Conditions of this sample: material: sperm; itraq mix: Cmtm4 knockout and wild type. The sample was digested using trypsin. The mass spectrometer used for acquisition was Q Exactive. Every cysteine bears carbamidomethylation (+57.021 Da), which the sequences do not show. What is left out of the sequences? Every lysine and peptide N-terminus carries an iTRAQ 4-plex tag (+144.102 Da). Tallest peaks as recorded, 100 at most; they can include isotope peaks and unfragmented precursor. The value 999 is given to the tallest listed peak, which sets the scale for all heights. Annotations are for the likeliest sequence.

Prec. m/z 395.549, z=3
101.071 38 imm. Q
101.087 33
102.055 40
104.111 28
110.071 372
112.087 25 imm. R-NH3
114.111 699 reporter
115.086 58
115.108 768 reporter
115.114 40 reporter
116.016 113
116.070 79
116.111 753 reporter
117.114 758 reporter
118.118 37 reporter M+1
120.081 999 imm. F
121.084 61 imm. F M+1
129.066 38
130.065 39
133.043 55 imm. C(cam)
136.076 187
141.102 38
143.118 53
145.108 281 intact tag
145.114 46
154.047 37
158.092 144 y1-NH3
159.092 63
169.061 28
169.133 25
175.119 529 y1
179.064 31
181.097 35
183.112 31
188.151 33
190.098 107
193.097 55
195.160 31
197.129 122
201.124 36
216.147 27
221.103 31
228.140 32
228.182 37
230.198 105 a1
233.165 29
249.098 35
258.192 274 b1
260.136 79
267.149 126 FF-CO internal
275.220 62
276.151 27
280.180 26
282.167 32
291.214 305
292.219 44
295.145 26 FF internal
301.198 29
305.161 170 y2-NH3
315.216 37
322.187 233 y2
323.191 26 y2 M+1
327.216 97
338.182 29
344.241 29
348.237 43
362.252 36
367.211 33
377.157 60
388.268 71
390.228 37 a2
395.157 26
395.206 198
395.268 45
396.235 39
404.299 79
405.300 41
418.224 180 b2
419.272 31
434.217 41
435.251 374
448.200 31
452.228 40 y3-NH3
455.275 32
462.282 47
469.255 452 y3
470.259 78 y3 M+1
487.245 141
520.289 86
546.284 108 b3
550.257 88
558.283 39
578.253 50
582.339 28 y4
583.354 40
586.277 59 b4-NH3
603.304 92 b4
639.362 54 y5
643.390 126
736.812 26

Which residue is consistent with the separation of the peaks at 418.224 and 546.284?
Between the peaks lies a gap of 128.060, matching glutamine (Q), for which the residue mass is 128.059.

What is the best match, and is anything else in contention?
* LCQGLFFR, 99%

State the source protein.
Hypoxia up-regulated protein 1 (Hyou1, Q9JKR6), residues 804 to 811.

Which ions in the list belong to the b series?
b1, b2, b3 and b4.

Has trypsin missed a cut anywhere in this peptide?
No site was missed.